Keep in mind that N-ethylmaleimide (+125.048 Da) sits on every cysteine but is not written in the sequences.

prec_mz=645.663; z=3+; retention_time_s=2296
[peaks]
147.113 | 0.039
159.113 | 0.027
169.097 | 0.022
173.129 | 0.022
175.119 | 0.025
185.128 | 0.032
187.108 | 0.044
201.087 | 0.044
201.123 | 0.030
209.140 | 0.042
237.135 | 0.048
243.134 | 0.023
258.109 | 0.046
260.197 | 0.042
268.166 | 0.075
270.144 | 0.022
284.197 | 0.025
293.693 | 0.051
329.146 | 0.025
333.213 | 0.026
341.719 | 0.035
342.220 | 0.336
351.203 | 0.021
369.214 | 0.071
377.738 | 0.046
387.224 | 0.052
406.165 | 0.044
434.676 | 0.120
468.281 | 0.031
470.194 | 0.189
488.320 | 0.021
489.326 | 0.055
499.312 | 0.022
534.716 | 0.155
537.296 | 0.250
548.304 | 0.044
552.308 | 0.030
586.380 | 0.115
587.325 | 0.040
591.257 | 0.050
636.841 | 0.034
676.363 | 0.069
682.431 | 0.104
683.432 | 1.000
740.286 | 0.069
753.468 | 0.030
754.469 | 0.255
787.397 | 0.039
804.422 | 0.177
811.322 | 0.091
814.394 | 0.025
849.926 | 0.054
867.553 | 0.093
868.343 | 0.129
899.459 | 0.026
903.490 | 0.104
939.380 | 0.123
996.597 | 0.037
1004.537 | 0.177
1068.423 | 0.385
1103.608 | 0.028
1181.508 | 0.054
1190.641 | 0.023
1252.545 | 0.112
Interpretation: HVDGDSEAGAELAPPPAK[Label:13C(6)15N(2)]R[Label:13C(6)15N(4)] 0.99
PTMs: a heavy SILAC label on K18 and a heavy SILAC label on R19
Monoisotopic mass: 1933.9613 Da
Share of listed intensity explained: 69%
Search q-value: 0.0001
Protein match: JIL-1 anchoring and stabilizing protein, isoform A (Jasper, Q9VAA9)
Protein's organism: Drosophila melanogaster
Observed mass: 1933.967 Da
Order not shown by the fragments: D3-E7, P16-K18
Fragment assignments: 683.432 [y6], 1068.423 [b11], 342.220 [y6++], 754.469 [y7], 470.194 [b10++], 534.716 [b11++], 868.343 [b9], 939.380 [b10], 434.676 [b9++], 586.380 [y5], 1252.545 [b13], 867.553 [y8], 811.322 [b8], 740.286 [b7], 489.326 [y4], 849.926 [y17++], 1181.508 [b12], 293.693 [y5++], 591.257 [b12++], 237.135 [b2], 258.109 [EAG internal], 377.738 [y7++], 406.165 [b8++], 201.087 [EA internal], 209.140 [a2], 996.597 [y9], 185.128 [y1], 899.459 [y18++], 329.146 [EAGA internal], 243.134 [EL internal], 499.312 [PPPAK[Label:13C(6)15N(2)] internal], 169.097 [AP internal]

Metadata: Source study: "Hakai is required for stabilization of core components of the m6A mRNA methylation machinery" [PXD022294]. The sample material stems from Drosophila melanogaster. Conditions of this sample: strain: S2R+; material: cells; silac mix: Hakai knockdown (heavy) vs lacZ control knockdown (light), forward. The sample was digested using trypsin. Fragmentation by HCD; spectra measured on Q Exactive Plus.